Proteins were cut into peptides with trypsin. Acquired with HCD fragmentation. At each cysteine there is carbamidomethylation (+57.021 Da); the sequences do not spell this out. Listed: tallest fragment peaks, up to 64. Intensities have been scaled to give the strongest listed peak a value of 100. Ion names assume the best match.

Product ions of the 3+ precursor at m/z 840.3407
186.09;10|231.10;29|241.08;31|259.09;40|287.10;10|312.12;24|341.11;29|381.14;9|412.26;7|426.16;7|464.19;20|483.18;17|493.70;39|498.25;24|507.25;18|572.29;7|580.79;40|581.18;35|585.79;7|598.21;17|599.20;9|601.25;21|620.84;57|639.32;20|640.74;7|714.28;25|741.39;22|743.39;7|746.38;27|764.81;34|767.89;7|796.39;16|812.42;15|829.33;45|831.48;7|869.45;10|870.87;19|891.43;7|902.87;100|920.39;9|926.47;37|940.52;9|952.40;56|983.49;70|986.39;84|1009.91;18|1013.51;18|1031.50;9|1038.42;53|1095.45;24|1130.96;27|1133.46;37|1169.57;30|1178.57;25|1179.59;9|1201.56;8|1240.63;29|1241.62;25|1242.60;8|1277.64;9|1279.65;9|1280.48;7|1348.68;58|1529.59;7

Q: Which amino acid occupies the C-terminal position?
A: The residue is arginine (R).

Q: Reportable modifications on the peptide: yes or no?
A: Yes, the peptide is modified: oxidation on M12.

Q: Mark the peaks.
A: 464.19 -> y3+; 601.25 -> y4+; 986.39 -> y7+; 493.70 -> y7++; 1133.46 -> y8+; 1280.48 -> y9+; 640.74 -> y9++; 714.28 -> y10++; 764.81 -> y11++; 829.33 -> y12++; 902.87 -> y13++; 952.40 -> y14++; 1009.91 -> y15++; 1038.42 -> y16++; 1095.45 -> y17++; 1130.96 -> y18++; 259.09 -> b2+; 870.87 -> y13-CH4SO++; 920.39 -> y14-CH4SO++; 241.08 -> b2-H2O+; 312.12 -> b3-H2O+; 426.16 -> b4-H2O+; 483.18 -> b5-H2O+; 598.21 -> b6-H2O+; 599.20 -> b6-NH3+; 231.10 -> a2+; 186.09 -> int. AN; 287.10 -> int. NGD

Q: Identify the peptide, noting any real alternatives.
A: EEANGDVFETFM[Oxidation]FPCQHCER
Confidence: 99%
Other candidates: none